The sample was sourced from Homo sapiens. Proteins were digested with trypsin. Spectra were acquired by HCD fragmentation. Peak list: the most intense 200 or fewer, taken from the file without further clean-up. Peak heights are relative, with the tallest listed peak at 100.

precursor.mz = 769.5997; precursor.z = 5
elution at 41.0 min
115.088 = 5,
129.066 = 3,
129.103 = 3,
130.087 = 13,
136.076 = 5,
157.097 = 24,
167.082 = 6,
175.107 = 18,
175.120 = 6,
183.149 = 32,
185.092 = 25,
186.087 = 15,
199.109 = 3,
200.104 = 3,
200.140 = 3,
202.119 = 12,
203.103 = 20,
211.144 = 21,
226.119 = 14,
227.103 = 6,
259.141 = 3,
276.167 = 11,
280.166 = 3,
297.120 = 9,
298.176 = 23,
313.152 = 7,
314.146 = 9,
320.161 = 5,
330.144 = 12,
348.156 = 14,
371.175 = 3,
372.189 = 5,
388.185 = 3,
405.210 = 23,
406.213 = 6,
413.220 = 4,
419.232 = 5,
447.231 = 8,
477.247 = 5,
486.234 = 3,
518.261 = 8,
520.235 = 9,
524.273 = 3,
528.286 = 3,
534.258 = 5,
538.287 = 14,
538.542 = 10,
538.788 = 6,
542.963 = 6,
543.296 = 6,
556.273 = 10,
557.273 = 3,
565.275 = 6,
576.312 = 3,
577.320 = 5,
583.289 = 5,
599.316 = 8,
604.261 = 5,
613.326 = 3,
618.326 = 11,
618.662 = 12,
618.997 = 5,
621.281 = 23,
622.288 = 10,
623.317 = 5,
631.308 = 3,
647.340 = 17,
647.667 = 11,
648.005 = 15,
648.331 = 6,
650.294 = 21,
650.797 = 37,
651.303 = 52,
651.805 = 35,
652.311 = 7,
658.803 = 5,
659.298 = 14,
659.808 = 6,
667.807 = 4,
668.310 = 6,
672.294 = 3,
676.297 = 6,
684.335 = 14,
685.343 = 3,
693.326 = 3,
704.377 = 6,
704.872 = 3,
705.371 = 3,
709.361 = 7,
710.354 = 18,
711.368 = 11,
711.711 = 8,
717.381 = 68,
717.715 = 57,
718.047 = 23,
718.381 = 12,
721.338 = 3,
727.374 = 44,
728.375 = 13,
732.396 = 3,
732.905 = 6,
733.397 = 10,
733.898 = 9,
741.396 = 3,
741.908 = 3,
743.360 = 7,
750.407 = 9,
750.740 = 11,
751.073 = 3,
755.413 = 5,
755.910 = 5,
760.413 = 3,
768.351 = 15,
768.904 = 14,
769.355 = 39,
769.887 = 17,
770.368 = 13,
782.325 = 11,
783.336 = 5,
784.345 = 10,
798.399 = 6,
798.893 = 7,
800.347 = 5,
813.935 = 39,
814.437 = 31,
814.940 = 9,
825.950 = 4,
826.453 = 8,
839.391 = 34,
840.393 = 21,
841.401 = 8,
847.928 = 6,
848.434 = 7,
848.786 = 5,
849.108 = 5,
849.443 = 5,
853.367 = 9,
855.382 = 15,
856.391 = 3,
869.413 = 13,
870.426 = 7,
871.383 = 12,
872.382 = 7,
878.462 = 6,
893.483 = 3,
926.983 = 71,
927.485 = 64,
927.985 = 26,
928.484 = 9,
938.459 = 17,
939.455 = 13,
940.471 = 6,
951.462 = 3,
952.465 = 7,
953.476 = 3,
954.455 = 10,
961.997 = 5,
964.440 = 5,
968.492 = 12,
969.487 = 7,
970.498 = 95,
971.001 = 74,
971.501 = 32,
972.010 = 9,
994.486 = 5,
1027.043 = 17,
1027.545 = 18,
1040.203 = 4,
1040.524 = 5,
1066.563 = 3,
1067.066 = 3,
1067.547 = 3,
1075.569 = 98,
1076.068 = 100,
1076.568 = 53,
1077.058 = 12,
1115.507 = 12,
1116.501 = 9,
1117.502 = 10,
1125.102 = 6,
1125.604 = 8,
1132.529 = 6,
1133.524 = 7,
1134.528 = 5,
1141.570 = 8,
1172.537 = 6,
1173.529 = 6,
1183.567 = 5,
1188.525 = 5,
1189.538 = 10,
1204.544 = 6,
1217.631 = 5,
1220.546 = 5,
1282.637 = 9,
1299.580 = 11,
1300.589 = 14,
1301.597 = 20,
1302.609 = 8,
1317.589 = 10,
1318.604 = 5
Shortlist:
- NKENLQPQSSGVQGQVPISPEPLQRPEMLKEETR [highly likely]
Chemical formula: C163H271N49O56S
Theoretical neutral mass: 3842.9585 Da
Mass error: +0.9 ppm
Matched intensity: 55%
From protein: CUE domain-containing protein 2 (CUEDC2, Q9H467)
Measured neutral mass: 3842.962 Da
Order not shown by the fragments: N1-E3, P7-G11, G14-Q15, P22-P26, E27-K30
Peak identities: 1076.068 y_18^2+i; 1075.569 y_18^2; 970.498 y_16^2; 971.001 y_16^2+i; 926.983 y_15^2; 717.381 y_18^3; 927.485 y_15^2+i; 717.715 y_18^3+i; 1076.568 y_18^2+2i; 727.374 b_6; 813.935 y_13^2; 971.501 y_16^2+2i; 183.149 PI-28 internal; 814.437 y_13^2+i; 927.985 y_15^2+2i; 185.092 SP internal; 157.097 GV internal; 298.176 PIS internal; 405.210 y_3; 718.047 y_18^3+2i; 211.144 PI internal; 710.354 b_6-17; 1027.545 y_17^2+i; 1027.043 y_17^2; 647.340 y_16^3; 186.087 QG internal; 226.119 b_2-17; 728.375 b_6+i; 618.662 y_15^3+i; 718.381 y_18^3+3i; 750.740 y_19^3+i; 618.326 y_15^3; 276.167 y_2; 556.273 PQSSGV internal; 314.146 QGQ internal; 814.940 y_13^2+2i; 972.010 y_16^2+3i; 750.407 y_19^3; 1282.637 b_12; 928.484 y_15^2+3i; 518.261 y_8^2; 1125.604 y_19^2+i; 599.316 b_5; 709.361 b_6-18; 848.434 b_16^2+i; 313.152 PQS internal; 1125.102 y_19^2; 175.120 y_1; 406.213 y_3+i; 798.399 b_15^2; 878.462 y_14^2; 167.082 SP-18 internal; 542.963 y_13^3; 227.103 PE internal; 543.296 y_13^3+i; 847.928 b_16^2; 618.997 y_15^3+2i; 583.289 b_11-18^2; 961.997 y_16-17^2; 1217.631 y_21^2; 372.189 b_3; 1183.567 b_11; 534.258 y_4; 751.073 y_19^3+2i; 486.234 b_4; 388.185 y_3-17; 557.273 PQSSGV internal+i; 1067.066 y_18-18^2+i; 129.103 GV-28 internal; 259.141 y_2-17; 1066.563 y_18-18^2; 199.109 PE-28 internal; 280.166 PIS-18 internal; 524.273 PISPE internal